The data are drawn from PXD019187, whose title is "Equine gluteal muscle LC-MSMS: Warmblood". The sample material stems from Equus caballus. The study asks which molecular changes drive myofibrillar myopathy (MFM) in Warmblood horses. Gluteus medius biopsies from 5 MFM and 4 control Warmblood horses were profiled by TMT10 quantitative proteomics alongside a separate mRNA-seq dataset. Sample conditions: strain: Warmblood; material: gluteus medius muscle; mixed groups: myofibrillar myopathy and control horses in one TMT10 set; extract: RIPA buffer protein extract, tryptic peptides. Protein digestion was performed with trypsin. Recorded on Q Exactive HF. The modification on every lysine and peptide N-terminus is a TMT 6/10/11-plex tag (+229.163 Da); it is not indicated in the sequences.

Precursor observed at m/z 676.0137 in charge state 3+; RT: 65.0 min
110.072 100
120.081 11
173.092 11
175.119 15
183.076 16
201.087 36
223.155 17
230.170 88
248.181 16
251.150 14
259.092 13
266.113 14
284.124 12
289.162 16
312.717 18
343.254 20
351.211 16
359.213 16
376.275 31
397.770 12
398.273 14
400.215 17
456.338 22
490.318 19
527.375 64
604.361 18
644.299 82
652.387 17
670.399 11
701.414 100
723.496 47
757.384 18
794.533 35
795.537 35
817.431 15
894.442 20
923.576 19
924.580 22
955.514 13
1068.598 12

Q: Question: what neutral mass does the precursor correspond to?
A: Applying (m/z − 1.00728) × 3 yields 2025.019 Da.

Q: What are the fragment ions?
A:
- 175.119: y1
- 289.162: y2
- 644.299: y5
- 757.384: y6
- 894.442: y7
- 359.213: b1
- 670.399: b4
- 817.431: b5
- 652.387: b4-H2O
- 955.514: b7-CH4SO
- 1068.598: b8-CH4SO
- 110.072: imm H
- 230.170: intact tag

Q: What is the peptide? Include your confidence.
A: EPLTM(ox)MALHIPEENR
Match confidence: 85%
Could also be: EPLTMM(ox)ALHIPEENR - 10%
Localization is not certain.
Another precursor seems to contribute: LIAPVAEEATVPNNK [z=3] - y1 376.275, b2 456.338, y2 490.318, b3 527.375, y3 604.361, y4 701.414, b5 723.496, b6 794.533, b7 923.576